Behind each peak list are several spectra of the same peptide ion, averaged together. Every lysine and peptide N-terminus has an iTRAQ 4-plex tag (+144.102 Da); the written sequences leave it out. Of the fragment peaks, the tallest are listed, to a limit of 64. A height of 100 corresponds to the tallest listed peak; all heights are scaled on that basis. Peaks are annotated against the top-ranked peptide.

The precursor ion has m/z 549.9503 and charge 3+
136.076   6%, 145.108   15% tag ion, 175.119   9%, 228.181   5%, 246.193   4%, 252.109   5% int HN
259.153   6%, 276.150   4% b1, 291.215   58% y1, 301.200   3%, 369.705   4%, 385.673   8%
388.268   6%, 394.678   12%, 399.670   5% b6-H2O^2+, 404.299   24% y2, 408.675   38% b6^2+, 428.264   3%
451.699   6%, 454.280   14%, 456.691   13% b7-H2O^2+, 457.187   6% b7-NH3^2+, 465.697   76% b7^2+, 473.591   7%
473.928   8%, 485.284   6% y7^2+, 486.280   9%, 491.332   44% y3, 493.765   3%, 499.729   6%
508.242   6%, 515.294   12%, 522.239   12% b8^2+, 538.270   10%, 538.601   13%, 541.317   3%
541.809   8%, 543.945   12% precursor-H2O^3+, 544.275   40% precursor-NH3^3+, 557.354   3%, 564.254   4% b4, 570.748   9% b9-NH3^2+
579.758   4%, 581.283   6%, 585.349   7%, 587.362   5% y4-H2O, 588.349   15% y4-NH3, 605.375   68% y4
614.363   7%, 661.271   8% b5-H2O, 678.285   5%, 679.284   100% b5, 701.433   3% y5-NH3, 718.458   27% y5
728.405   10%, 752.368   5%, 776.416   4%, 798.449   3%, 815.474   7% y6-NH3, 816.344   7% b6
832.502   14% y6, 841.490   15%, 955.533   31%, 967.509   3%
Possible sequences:
- MNSSDHNLNSLK, probability 99%
Intensity explained: 69%

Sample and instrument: Biological source: Plasmodium falciparum. Note that fragmentation was by HCD.